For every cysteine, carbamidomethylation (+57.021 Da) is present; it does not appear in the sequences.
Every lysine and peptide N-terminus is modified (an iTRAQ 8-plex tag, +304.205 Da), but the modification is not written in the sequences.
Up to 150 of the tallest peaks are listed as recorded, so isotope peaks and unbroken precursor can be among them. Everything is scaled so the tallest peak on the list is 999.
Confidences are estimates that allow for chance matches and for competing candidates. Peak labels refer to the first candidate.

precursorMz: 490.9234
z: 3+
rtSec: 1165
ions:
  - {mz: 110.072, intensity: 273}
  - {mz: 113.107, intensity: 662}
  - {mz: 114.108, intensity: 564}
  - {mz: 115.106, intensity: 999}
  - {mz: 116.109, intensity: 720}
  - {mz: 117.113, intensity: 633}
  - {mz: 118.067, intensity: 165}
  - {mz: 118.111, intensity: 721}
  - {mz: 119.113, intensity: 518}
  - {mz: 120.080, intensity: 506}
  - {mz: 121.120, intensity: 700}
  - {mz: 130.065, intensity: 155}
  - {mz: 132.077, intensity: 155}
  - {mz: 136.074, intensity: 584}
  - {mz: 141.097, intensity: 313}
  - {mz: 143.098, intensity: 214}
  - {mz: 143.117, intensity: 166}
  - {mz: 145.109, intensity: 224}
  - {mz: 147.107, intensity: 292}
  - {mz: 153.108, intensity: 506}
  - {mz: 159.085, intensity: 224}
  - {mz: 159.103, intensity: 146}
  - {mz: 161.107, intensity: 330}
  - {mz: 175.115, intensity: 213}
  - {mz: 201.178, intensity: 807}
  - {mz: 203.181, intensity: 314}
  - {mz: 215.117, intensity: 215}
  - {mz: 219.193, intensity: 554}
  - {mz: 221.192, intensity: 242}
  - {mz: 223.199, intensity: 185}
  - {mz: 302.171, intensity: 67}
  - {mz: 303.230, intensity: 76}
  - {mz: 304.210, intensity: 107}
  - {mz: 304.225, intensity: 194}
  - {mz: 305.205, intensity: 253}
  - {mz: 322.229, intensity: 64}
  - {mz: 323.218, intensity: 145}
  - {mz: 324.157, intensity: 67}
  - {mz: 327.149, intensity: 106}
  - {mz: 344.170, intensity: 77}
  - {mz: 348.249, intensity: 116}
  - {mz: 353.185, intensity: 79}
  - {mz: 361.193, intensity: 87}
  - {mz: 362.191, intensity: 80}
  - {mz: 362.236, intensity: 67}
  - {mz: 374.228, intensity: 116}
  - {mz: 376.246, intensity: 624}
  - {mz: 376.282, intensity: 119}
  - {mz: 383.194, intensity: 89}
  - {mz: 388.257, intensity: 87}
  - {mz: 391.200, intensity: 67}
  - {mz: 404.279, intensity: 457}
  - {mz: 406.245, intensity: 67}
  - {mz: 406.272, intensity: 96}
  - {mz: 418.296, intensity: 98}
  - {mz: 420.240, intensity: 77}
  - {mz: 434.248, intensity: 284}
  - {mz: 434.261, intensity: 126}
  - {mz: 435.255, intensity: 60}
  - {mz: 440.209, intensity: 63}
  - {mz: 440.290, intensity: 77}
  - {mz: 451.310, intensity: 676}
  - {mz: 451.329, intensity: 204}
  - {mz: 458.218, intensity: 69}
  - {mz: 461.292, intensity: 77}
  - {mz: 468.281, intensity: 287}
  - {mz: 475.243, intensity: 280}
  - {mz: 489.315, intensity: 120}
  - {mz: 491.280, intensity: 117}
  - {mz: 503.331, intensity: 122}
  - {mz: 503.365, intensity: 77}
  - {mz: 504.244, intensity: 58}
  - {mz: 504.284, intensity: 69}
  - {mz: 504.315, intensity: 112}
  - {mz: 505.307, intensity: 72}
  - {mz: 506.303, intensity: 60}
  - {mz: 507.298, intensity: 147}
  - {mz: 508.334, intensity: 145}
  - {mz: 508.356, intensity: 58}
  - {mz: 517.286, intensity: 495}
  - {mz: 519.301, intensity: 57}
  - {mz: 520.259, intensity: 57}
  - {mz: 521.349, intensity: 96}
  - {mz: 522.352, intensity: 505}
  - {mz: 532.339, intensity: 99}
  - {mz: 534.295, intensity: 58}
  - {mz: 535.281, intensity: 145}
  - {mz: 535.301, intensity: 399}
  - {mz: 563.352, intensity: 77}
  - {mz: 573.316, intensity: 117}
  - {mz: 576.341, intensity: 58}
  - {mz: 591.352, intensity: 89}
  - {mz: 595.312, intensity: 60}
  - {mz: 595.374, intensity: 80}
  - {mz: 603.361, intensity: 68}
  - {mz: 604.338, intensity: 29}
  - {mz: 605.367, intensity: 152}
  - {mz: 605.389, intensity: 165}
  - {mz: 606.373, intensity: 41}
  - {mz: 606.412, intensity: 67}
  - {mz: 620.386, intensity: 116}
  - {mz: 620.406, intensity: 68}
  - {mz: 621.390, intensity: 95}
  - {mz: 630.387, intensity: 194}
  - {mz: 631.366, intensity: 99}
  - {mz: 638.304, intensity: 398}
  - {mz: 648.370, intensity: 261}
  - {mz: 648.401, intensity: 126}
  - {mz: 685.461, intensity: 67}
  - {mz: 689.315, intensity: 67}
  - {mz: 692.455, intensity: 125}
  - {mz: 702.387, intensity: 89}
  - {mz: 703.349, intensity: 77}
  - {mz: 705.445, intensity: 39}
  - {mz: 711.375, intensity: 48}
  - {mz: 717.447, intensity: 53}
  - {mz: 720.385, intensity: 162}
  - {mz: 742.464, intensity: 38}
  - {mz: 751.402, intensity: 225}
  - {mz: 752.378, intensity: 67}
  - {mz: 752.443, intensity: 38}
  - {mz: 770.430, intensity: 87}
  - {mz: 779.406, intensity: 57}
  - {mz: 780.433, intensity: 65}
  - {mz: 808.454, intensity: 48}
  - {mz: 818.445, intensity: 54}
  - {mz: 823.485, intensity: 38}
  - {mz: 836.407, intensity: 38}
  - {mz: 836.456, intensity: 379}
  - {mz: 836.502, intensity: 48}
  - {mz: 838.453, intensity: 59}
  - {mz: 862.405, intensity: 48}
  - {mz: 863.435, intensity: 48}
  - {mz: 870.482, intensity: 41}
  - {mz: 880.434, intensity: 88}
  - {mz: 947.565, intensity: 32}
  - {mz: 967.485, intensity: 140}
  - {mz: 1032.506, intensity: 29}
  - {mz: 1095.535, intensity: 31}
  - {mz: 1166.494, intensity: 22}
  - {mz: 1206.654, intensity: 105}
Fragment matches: y2 +WR (361.193), y3 +N (475.243), y4 +Y (638.304), y5 +L (751.402), y6 +E (880.434), y7 +S (967.485), y8 +Q (1095.535), b1 +A (376.246), b2 +Q (504.315), b3 +S (591.352), b4 +E (720.385), y2-NH3 (344.170), y3-NH3 (458.218), b4-H2O (702.387), b4-NH3 (703.349), a1 (348.249), a3 (563.352), Imm-Y (136.074), tag reporter (113.107), tag reporter (114.108), tag reporter (115.106), tag reporter (116.109), tag reporter (117.113), tag reporter (118.111), tag reporter (119.113), tag reporter (121.120)
Candidates, best first:
  AQSELYNWR - 0.99
Modified residues: only the fixed ones
Calculated monoisotopic mass: 1469.7570 Da
Precursor error: -5.8 ppm
Backbone bonds with an ion: 7 of 8
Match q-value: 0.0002
Protein: Phosphoserine aminotransferase (Ahy_Scaffold1g107191, A0A444WUY4)
Taxon: Arachis hypogaea

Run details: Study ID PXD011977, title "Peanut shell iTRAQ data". The sample was sourced from Arachis hypogaea. Conditions of this sample: run type: fraction series; material: shell; extract: high-pH reversed-phase peptide fraction; itraq channels: mixed treatment conditions. Digestion enzyme: trypsin. The instrument was TripleTOF 5600.